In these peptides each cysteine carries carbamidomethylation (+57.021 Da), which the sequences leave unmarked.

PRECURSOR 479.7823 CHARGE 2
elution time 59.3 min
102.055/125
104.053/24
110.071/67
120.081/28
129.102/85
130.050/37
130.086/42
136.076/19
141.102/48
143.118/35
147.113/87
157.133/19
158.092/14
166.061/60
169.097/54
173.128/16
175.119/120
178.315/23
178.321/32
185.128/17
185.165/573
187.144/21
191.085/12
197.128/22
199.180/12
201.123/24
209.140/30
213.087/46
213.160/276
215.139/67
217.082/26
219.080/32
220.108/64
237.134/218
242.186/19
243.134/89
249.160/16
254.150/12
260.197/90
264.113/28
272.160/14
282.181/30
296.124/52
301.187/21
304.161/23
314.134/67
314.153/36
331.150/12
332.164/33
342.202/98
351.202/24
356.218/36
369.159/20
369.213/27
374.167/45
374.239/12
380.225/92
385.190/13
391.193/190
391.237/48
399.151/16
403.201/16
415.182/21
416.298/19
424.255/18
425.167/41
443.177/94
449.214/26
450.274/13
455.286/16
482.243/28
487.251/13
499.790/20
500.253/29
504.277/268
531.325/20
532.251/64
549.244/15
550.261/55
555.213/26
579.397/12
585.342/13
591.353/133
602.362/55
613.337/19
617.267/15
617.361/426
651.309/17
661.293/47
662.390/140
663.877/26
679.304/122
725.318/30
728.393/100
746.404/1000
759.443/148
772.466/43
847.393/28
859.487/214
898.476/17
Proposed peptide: VLELISER (99%)
Theoretical neutral mass: 957.5495 Da
Precursor error: +0.6 ppm
Bonds covered: 7 of 7
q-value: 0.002
Observed mass: 957.550 Da
Order not shown by the fragments: none
Peak assignments: 102.055 Imm-E; 158.092 y1-NH3; 173.128 int(IS-CO); 175.119 y1; 185.165 a2; 201.123 int(IS); 213.160 b2; 215.139 int(LE-CO); 217.082 int(SE); 243.134 int(LE); 304.161 y2; 342.202 b3; 356.218 int(LEL); 374.167 y3-NH3; 391.193 y3; 455.286 b4; 487.251 y4-NH3; 504.277 y4; 617.361 y5; 728.393 y6-H2O; 746.404 y6; 859.487 y7

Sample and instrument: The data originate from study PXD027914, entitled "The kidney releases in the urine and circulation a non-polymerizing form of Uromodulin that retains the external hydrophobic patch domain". The sample: organism: Homo sapiens; method: Orbitrap Fusion Lumos, trypsin digest, EThcD. The proteins were cleaved with trypsin. Tandem mass spectra were obtained by HCD.